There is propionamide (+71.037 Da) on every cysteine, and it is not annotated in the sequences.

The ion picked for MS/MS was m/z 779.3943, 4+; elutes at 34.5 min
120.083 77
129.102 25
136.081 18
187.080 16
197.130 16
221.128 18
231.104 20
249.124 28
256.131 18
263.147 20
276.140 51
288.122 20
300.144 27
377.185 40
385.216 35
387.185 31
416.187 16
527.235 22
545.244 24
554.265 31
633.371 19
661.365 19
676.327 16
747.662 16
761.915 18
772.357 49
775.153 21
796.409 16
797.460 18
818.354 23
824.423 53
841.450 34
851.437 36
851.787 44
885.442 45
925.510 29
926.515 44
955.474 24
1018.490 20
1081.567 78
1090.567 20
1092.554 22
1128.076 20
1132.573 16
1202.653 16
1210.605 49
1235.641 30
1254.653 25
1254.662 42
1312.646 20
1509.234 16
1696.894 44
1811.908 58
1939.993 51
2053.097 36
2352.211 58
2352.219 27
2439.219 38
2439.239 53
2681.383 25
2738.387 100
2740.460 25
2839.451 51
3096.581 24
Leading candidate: GAFTGEISPAMIKDCGVNWVILGHSERR
P(correct): 90%
Elemental formula: C136H216N40O40S2
Theoretical neutral mass: 3113.5539 Da
Mass error: -1.9 ppm
Matched intensity: 46%
Bonds covered: 13 of 27
Measured neutral mass: 3113.548 Da
Order not fixed by the main ion series: G1-F3, G16-R28
Ion assignments:
  2738.39 y24
  120.08 imm. F
  1811.91 y15
  2352.21 y20
  2439.24 y21
  276.14 b3
  1939.99 y16
  2839.45 y25
  1696.89 y14
  377.19 b4
  2053.10 y17
  851.44 y22^3
  387.19 internal-GEIS
  1235.64 y10-NH3
  249.12 internal-FT
  2681.38 y23
  545.24 b6-H2O
  1092.55 y18^2
  775.15 precursor-NH3^4
  1128.08 y19^2
  221.13 internal-FT-CO
  256.13 internal-SPA
  761.92 y13^2
  416.19 b5-H2O
  676.33 b7

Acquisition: Material from Dicentrarchus labrax was analysed. Myofibrillar (Tris/DTT/SDS) or sarcoplasmic (Tris) muscle extracts, acrylamide alkylation, short-GeLC in-gel trypsin digestion, C18 cleanup; nanoLC ChromXP C18 45 min gradient, TripleTOF 5600, IDA library of pooled mixture then SWATH per pool. The sample: run type: pooled QC. Digestion protease: trypsin. MS/MS acquired on TripleTOF 5600.